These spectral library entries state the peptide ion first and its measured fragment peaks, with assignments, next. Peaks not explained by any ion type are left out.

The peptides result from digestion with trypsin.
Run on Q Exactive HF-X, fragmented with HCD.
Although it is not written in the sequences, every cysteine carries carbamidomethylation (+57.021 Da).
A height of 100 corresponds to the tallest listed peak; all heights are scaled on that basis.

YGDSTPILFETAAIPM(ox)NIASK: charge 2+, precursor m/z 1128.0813
• 136.078 | 5.8 immonium Y
• 147.115 | 3.3 y1
• 183.152 | 6.5 internal PI-28
• 211.147 | 8.7 internal PI
• 234.149 | 3.8 y2
• 305.186 | 10.8 y3
• 324.232 | 8.9 internal PIL
• 336.124 | 12.9 b3
• 471.306 | 3.2 internal PILF
• 472.229 | 6.0 internal IPM(ox)N
• 506.195 | 7.4 b5-18
• 524.208 | 7.6 b5
• 532.316 | 3.6 y5
• 600.349 | 6.5 internal PILFE
• 615.354 | 4.1 y6-64
• 701.398 | 3.3 internal PILFET
• 712.411 | 25.6 y7-64
• 716.338 | 3.5 b7-18
• 734.346 | 5.6 b7
• 758.399 | 3.4 y7-18
• 776.408 | 100.0 y7
• 829.419 | 5.4 b8-18
• 847.428 | 5.3 b8
• 857.474 | 3.2 y16-18(2+)
• 866.480 | 5.8 y16(2+)
• 889.495 | 12.8 y8
• 896.535 | 3.2 y9-64
• 960.534 | 15.6 y9
• 994.505 | 3.8 b9
• 1031.570 | 10.4 y10
• 1068.618 | 3.4 y11-64
• 1132.620 | 13.7 y11
• 1197.665 | 3.6 y12-64
• 1261.664 | 13.7 y12
• 1366.663 | 4.2 b13
• 1408.731 | 18.3 y13
• 1457.825 | 2.9 y14-64
• 1461.740 | 2.9 b14-18
• 1479.766 | 3.0 b14
• 1521.815 | 10.0 y14
• 1667.953 | 3.6 y16-64
• 1731.969 | 10.6 y16
Assignment confidence: 99%

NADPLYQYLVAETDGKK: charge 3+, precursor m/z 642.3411
• 129.104 | 32.6 y1-18
• 136.078 | 58.8 immonium Y
• 147.115 | 21.6 y1
• 158.095 | 76.0 a2
• 169.063 | 41.1 b2-17
• 183.152 | 34.6 internal PL-28
• 186.090 | 100.0 b2
• 211.147 | 37.9 internal PL
• 213.090 | 15.6 internal DP
• 284.091 | 17.3 b3-17
• 292.134 | 19.9 internal YQ
• 301.118 | 23.9 b3
• 326.175 | 27.9 internal DPL
• 332.234 | 17.0 y3
• 502.271 | 17.5 internal PLYQ
• 548.315 | 17.1 y5
• 665.342 | 12.0 internal PLYQY
• 677.356 | 17.2 y6
• 707.876 | 15.4 y12(2+)
• 748.394 | 61.4 y7
• 778.421 | 10.8 internal PLYQYL
• 812.945 | 42.7 y14(2+)
• 847.462 | 54.5 y8
• 870.460 | 10.5 y15(2+)
• 960.549 | 30.1 y9
• 1123.614 | 31.2 y10
• 1251.676 | 22.2 y11
• 1414.740 | 14.9 y12
Assignment confidence: 90%

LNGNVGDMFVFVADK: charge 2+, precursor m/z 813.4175
• 120.083 | 20.1 immonium F
• 129.105 | 9.5 y1-18
• 130.088 | 6.9 y1-17
• 147.115 | 17.4 y1
• 171.115 | 5.7 internal VA
• 172.074 | 18.0 internal NG
• 200.142 | 9.1 a2
• 211.111 | 12.7 b2-17
• 228.137 | 38.5 b2
• 262.144 | 15.4 y2
• 271.144 | 6.9 internal GNV
• 285.160 | 13.6 b3
• 286.117 | 14.7 internal NGN
• 333.181 | 42.3 y3
• 381.193 | 6.3 b4-18
• 382.177 | 24.5 b4-17
• 385.188 | 13.9 internal NGNV
• 399.205 | 17.7 b4
• 432.252 | 26.5 y4
• 470.278 | 11.2 a5
• 481.248 | 15.8 b5-17
• 498.275 | 13.5 b5
• 579.323 | 40.8 y5
• 678.394 | 16.9 y6
• 804.411 | 5.5 precursor-18(2+)
• 825.463 | 18.4 y7
• 956.505 | 18.1 y8
• 1071.535 | 16.1 y9
• 1128.556 | 100.0 y10
• 1227.624 | 18.5 y11
• 1341.659 | 5.9 y12
• 1398.693 | 17.4 y13
Assignment confidence: 99%